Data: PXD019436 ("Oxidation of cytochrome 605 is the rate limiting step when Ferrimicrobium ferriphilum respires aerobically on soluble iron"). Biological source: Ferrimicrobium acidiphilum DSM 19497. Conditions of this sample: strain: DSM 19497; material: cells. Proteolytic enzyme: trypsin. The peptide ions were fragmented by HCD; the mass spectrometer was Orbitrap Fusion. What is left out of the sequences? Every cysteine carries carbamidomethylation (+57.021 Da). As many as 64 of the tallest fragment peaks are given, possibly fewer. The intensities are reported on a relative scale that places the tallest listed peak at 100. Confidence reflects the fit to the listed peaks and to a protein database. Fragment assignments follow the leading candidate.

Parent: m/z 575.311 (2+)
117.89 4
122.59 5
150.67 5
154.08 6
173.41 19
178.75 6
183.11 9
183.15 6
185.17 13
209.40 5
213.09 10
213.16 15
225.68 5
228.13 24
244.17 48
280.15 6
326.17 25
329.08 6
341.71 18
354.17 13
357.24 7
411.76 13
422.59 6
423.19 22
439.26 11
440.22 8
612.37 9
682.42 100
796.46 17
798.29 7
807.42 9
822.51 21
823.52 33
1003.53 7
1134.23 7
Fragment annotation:
  682.42 y(6)
  244.17 y(2)
  326.17 a(3)
  228.13 LN internal
  341.71 y(6)(2+)
  796.46 y(7)
  354.17 b(3)
  439.26 PDLL internal
  213.09 a(2)
  440.22 LNPD internal
Best hit: (-17.03)-QELNPDLLPK [probable, 90%]
Elemental formula: C52H84N12O17; Calculated monoisotopic mass: 1148.6077 Da; Share of listed intensity explained: 52%; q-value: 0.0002; Protein match: NAD-specific glutamate dehydrogenase (gdhB, A0A0D8FYP6); Measured neutral mass: 1148.607 Da